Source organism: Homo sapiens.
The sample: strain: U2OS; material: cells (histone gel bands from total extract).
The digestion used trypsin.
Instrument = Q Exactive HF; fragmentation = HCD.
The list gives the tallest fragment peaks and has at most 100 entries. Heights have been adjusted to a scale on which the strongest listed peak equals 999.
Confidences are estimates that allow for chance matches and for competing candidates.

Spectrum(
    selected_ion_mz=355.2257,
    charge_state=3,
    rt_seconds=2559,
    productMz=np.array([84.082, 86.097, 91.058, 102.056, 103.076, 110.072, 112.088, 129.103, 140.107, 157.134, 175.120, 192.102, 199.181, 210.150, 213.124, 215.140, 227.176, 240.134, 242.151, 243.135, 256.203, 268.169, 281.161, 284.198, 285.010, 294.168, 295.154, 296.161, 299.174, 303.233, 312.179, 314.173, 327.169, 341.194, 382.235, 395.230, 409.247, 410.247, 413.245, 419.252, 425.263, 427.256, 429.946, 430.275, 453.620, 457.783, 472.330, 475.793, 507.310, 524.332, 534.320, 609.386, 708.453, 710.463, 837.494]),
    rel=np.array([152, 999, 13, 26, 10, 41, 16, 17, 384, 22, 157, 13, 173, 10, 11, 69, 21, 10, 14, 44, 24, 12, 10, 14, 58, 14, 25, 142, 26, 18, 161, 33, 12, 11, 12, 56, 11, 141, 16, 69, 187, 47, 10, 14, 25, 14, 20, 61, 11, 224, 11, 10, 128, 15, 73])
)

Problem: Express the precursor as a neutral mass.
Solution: Neutral mass: 1062.655 Da; formula: (m/z − 1.00728) × 3.

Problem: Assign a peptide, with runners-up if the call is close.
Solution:
* IIEK(+56.03)VIHR [0.90]

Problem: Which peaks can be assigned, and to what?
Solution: 175.120 is y1 | 312.179 is y2 | 425.263 is y3 | 524.332 is y4 | 708.453 is y5 | 837.494 is y6 | 419.252 is y6 2+ | 475.793 is y7 2+ | 227.176 is b2 | 294.168 is y2-H2O | 295.154 is y2-NH3 | 507.310 is y4-NH3 | 410.247 is y6-H2O 2+ | 199.181 is a2 | 215.140 is IE-CO internal | 243.135 is IE internal | 256.203 is K(+56.03)V-CO internal | 284.198 is K(+56.03)V internal | 296.161 is EK(+56.03)-H2O internal | 314.173 is EK(+56.03) internal | 409.247 is IEK(+56.03)-H2O internal | 427.256 is IEK(+56.03) internal | 86.097 is imm(L/I) | 102.056 is imm(E) | 110.072 is imm(H) | 112.088 is imm(R-NH3)

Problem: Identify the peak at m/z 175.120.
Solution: The signal at m/z 175.120 corresponds to y1, namely the last residue (R), charge 1+.